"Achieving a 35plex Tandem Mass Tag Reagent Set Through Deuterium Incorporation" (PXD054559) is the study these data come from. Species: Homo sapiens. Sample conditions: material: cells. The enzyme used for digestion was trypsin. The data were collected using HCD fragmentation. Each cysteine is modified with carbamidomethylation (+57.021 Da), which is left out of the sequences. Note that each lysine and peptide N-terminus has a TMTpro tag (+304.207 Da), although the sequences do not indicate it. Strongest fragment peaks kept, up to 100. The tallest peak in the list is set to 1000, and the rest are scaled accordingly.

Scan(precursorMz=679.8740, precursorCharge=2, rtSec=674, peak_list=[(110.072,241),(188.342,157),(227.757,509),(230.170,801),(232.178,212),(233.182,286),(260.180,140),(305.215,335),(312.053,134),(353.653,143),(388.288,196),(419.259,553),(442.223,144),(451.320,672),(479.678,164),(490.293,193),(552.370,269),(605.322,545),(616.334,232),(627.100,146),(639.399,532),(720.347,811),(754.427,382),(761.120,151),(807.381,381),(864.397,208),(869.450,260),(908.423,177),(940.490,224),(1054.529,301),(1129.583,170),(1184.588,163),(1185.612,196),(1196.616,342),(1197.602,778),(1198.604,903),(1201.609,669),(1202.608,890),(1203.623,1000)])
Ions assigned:
mz,ion
451.32,y1+ +K
552.37,y2+ +T
639.40,y3+ +S
754.43,y4+ +D
869.45,y5+ +D
940.49,y6+ +A
419.26,b1+ +N
490.29,b2+ +A
605.32,b3+ +D
720.35,b4+ +D
807.38,b5+ +S
908.42,b6+ +T
305.22,whole tag
Candidate: NADDSTK
Confidence: high
Other contenders: none found
Modifications: only the fixed ones | Theoretical neutral mass: 1357.7335 Da | Precursor mass error: -0.0 ppm | Cleavages seen: 6 of 6 | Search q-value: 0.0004 | Organism: Homo sapiens | Measured neutral mass: 1357.733 Da | Stretches of unproven order: none